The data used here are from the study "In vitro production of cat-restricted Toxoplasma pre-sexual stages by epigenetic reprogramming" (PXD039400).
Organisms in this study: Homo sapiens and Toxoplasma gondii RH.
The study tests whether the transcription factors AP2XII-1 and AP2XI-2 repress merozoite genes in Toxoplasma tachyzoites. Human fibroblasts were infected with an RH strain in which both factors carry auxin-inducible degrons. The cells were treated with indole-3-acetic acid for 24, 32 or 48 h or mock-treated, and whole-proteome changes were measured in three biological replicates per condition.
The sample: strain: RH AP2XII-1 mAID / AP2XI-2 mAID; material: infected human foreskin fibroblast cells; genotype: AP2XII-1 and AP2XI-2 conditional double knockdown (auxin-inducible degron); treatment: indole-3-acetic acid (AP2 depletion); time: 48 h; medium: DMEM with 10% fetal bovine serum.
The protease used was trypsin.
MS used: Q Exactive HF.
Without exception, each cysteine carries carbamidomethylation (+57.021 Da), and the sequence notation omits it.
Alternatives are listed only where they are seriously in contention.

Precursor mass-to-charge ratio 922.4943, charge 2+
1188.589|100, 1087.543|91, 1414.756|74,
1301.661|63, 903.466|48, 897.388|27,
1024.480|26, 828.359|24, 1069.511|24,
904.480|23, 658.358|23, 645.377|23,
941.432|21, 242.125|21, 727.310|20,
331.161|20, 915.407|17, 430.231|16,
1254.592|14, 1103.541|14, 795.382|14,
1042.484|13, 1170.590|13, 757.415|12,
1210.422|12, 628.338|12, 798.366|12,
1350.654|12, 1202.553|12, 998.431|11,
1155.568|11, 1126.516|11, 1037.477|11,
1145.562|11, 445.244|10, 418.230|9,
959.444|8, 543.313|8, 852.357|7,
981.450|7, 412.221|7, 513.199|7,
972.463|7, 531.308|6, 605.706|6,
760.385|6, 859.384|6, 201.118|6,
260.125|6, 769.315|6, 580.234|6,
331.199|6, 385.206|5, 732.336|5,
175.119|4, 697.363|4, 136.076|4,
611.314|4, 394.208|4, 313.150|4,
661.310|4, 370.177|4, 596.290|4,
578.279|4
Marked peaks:
mz,ion
260.13,b3
313.15,b4-H2O
331.16,b4
412.22,b5-H2O
430.23,b5
543.31,b6
580.23,int. PTEN[+0.9840]H
628.34,y5-NH3
645.38,y5
727.31,int. PTEN[+0.9840]HF
757.42,y13++
972.46,y8-H2O
1087.54,y9
1170.59,y10-H2O
1188.59,y10
1301.66,y11
1414.76,y12
Rank 1: STAAVILTPTEN[+0.9840]HFTLK
Assignment confidence: 0.95
Molecular formula: C83H134N20O27
Calculated monoisotopic mass: 1842.9727 Da
Backbone bonds with an ion: 7 of 16
Precursor neutral mass: 1842.974 Da